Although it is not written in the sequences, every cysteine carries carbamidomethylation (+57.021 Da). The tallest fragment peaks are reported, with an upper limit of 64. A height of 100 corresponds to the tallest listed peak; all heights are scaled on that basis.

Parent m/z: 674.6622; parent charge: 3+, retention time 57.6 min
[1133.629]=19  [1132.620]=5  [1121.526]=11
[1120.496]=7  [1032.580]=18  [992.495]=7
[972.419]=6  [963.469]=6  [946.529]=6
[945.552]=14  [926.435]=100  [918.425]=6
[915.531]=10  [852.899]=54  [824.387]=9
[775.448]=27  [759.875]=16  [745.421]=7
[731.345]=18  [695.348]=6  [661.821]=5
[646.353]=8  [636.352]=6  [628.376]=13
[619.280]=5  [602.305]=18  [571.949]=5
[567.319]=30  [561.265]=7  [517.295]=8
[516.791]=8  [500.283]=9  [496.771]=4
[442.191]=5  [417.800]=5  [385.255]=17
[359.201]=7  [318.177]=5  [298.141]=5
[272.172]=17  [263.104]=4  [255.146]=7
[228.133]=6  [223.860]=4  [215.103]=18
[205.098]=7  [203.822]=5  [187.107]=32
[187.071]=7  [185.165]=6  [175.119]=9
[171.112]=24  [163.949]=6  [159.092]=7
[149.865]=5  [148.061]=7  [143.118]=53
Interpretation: AVFGEERLPYEEGWSPR
Assignment confidence: 99%
Precursor mass error: +0.2 ppm
Intensity explained: 50%
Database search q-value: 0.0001
Order not fixed by the main ion series: A1-V2, R7-L8, P9-E11, G13-W14
Peak identities: [(143.118, "a2"), (159.092, "imm. W"), (171.112, "b2"), (175.119, "y1"), (187.071, "GE internal"), (205.098, "FG internal"), (255.146, "y2-NH3"), (272.172, "y2"), (318.177, "b3"), (359.201, "y3"), (602.305, "y5"), (695.348, "y11²⁺"), (731.345, "y6"), (759.875, "y12²⁺"), (824.387, "y13²⁺"), (852.899, "y14²⁺"), (926.435, "y15²⁺"), (1120.496, "y9")]

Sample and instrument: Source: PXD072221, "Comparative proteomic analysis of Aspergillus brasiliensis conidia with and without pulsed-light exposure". The sample was taken from Aspergillus brasiliensis CBS 101740. The peptides come from proteins digested with trypsin. Instrument used: Q Exactive HF.